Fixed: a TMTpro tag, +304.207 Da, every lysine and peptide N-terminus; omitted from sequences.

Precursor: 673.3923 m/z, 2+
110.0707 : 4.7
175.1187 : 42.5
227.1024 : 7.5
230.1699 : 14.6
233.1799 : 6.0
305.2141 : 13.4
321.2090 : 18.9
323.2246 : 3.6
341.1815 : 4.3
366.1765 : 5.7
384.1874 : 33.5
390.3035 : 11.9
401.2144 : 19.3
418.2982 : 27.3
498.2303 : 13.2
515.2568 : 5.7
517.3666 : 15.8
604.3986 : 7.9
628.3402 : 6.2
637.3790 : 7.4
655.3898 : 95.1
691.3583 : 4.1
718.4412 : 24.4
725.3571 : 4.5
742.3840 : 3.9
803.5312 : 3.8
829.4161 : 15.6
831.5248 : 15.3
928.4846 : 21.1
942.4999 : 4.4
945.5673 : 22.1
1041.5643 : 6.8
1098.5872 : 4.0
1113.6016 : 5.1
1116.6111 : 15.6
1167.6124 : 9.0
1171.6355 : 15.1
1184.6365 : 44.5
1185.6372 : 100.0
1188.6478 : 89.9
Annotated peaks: 175.1187 is y1 +R, 401.2144 is y3 +PE, 515.2568 is y4 +N, 628.3402 is y5 +L, 742.3840 is y6 +N, 829.4161 is y7 +S, 928.4846 is y8 +V, 418.2982 is b1 +L, 517.3666 is b2 +V, 604.3986 is b3 +S, 718.4412 is b4 +N, 831.5248 is b5 +L, 945.5673 is b6 +N, 384.1874 is y3-NH3, 498.2303 is y4-NH3, 725.3571 is y6-NH3, 390.3035 is a1, 803.5312 is a5, 305.2141 is tag ion
Leading candidate: LVSNLNPER
How sure: 0.99
PTMs: only the fixed ones
Chemical formula: C52[13C]7H101N15[15N]2O18
Calculated mass: 1344.7686 Da
Precursor mass error: +1.1 ppm
Intensity explained: 40%
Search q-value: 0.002
Source protein: Polypyrimidine tract-binding protein 1 (Ptbp1, P17225)
Protein positions: 364-372
Precursor neutral mass: 1344.770 Da
Peptide ends: one end was not made by the enzyme
Order taken from the database: P7-E8

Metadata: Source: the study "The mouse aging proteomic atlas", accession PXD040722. The sample originates from Mus musculus. Sample details: strain: C57BL/6J; genotype: wild type; mixed in run: ages 6, 15, 24 and 30 months. Protease for the digest: trypsin. Which instrument? Orbitrap Fusion Lumos.